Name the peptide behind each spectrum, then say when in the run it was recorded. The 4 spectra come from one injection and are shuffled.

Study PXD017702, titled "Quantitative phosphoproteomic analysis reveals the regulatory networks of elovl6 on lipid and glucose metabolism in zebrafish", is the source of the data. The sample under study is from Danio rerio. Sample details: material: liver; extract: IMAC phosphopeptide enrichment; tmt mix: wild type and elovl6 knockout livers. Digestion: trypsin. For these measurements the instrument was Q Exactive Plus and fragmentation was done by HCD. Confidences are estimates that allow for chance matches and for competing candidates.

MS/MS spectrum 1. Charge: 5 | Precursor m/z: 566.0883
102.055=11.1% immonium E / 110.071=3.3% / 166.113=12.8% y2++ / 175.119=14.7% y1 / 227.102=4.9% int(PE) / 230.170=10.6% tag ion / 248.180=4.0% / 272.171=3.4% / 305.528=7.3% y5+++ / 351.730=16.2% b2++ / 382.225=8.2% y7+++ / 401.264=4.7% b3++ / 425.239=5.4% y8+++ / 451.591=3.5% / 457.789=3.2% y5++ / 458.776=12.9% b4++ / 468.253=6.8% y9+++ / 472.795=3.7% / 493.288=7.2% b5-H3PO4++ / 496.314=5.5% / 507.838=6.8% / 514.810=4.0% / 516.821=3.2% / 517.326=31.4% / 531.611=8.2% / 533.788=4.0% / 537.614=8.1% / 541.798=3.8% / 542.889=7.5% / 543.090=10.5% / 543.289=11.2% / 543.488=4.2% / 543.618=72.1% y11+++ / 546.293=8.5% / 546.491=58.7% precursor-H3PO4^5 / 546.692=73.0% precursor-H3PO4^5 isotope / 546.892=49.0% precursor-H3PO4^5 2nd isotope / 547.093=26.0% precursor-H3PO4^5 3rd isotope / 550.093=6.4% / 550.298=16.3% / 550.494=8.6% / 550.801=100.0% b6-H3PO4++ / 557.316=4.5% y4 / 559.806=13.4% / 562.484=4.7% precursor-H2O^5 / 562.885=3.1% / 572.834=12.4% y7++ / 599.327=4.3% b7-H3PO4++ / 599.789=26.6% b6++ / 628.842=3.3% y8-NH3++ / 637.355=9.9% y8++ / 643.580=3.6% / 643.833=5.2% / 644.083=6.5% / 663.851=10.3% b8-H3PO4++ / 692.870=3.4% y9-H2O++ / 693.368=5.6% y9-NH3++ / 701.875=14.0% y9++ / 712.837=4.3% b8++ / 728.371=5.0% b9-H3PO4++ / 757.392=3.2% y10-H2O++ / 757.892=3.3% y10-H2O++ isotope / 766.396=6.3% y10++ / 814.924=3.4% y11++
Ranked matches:
* (+229.16)-K(+229.16)DVDS(+79.97)DPEEETEK(+229.16)PERR (0.99)
RT (min): 19.9

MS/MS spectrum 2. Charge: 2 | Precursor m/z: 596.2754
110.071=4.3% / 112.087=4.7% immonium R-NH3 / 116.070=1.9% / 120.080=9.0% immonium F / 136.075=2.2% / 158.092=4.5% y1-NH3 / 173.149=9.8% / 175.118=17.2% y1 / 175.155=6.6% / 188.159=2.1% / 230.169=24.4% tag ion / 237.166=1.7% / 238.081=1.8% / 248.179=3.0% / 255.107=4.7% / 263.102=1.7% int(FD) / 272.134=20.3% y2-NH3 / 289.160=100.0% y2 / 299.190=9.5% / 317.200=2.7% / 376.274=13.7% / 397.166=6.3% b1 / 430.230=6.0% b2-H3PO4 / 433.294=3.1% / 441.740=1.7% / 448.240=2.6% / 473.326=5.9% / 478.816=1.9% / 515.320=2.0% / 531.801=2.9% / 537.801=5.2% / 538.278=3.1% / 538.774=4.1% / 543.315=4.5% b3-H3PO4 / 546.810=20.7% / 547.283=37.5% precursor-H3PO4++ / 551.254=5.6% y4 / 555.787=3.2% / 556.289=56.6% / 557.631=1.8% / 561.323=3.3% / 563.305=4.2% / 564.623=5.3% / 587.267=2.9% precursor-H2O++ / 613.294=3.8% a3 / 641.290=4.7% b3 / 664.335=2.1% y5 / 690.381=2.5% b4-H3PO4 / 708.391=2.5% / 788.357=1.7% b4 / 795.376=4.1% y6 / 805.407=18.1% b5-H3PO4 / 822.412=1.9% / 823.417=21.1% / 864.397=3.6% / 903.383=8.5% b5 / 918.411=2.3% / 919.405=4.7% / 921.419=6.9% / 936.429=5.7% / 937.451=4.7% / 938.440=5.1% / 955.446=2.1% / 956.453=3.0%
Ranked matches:
* (+229.16)-S(+79.97)MIFDNR (0.99)
RT (min): 32.7

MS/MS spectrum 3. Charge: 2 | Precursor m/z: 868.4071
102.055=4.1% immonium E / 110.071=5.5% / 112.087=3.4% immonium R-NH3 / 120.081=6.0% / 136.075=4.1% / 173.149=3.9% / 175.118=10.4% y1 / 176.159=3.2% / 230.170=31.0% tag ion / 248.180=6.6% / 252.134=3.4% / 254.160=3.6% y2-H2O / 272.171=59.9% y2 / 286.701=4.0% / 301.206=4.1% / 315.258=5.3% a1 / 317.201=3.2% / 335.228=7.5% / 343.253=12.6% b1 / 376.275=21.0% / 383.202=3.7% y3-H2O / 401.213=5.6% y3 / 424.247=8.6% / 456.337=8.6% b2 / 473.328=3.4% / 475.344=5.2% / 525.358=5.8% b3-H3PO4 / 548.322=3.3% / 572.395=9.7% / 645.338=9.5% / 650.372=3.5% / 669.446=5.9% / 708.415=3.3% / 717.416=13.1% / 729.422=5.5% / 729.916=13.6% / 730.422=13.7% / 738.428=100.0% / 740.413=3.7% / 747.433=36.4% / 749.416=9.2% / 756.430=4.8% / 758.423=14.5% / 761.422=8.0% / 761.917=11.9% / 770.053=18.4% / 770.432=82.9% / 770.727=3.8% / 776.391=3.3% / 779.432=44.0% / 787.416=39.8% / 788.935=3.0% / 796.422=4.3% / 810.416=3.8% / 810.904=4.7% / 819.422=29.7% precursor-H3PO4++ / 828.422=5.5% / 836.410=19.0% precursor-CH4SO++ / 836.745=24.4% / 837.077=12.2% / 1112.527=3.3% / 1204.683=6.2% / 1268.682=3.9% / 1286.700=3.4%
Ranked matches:
* (+229.16)-LLS(+79.97)LRS(+79.97)M(+15.99)EEPR (0.99)
RT (min): 36.5

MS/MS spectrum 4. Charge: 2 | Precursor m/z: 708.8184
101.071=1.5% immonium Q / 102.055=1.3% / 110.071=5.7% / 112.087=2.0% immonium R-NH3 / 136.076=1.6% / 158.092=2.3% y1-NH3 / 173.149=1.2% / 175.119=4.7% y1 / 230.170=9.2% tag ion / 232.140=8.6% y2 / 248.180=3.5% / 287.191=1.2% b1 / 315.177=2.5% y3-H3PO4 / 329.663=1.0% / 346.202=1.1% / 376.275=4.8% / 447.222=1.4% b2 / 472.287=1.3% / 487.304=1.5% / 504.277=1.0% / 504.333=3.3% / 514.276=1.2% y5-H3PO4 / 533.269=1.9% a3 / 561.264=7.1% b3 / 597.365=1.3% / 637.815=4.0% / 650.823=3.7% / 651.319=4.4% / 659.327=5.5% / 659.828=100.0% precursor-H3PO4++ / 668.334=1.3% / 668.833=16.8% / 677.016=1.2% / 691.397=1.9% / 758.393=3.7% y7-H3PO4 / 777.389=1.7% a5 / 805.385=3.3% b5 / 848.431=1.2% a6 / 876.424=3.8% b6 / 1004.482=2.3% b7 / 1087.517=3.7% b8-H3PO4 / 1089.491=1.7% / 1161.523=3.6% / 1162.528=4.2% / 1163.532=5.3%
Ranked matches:
* (+229.16)-GC(+57.02)NPFAQT(+79.97)GR (0.99)
RT (min): 25.5